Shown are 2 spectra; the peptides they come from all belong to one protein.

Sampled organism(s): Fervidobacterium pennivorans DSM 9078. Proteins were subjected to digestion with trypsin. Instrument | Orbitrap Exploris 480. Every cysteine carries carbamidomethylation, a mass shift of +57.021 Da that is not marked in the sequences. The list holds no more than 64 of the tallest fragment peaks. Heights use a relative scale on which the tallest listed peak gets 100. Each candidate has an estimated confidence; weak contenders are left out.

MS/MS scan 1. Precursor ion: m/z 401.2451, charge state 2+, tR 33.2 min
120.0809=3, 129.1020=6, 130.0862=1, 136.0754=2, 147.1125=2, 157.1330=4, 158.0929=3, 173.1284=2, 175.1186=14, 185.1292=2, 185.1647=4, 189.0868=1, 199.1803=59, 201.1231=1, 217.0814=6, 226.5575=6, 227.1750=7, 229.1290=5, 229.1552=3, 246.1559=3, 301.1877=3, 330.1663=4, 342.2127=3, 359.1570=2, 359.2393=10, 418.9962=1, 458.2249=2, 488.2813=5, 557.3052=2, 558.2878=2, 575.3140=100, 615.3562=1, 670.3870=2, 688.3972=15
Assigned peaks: 175.1186 is y1 +R | 246.1559 is y2 +A | 359.2393 is y3 +I | 488.2813 is y4 +E | 575.3140 is y5 +S | 688.3972 is y6 +I | 227.1750 is b2 +LI | 158.0929 is y1-NH3 | 229.1290 is y2-NH3 | 342.2127 is y3-NH3 | 557.3052 is y5-H2O | 558.2878 is y5-NH3 | 670.3870 is y6-H2O | 199.1803 is a2 | 157.1330 is int(IA-CO) | 173.1284 is int(IS-CO) | 185.1292 is int(IA) | 189.0868 is int(SE-CO) | 201.1231 is int(IS) | 217.0814 is int(SE) | 330.1663 is int(ISE)
Peptide call: LISEIAR
Estimated probability: 99%
Runners-up: none found

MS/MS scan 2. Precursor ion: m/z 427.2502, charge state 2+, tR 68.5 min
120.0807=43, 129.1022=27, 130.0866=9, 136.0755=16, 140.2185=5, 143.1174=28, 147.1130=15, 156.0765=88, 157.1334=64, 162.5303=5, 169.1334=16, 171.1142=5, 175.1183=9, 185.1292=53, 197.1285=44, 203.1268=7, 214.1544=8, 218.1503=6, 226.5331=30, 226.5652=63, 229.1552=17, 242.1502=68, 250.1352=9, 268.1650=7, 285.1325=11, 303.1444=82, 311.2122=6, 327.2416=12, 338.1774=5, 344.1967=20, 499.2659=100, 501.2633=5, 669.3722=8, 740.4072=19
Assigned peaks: 156.0765 is y1 +H | 303.1444 is y2 +F | 499.2659 is y4 +PV | 250.1352 is y4²⁺ | 669.3722 is y6 +GI | 740.4072 is y7 +A | 185.1292 is b2 +IA | 242.1502 is b3 +G | 285.1325 is y2-H2O | 157.1334 is a2 | 214.1544 is a3 | 143.1174 is int(GI-CO) | 169.1334 is int(PV-CO) | 171.1142 is int(GI) | 197.1285 is int(PV) | 268.1650 is int(GIP) | 344.1967 is int(PVF) | 120.0807 is F immonium
Peptide call: IAGIPVFH
Estimated probability: 99%
Runners-up: none found

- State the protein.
  Redox-sensing transcriptional repressor Rex (rex, H9UBS4).

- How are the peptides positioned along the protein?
  LISEIAR (67-73), IAGIPVFH (123-130).

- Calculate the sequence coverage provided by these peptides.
  15 out of 214 residues (7%).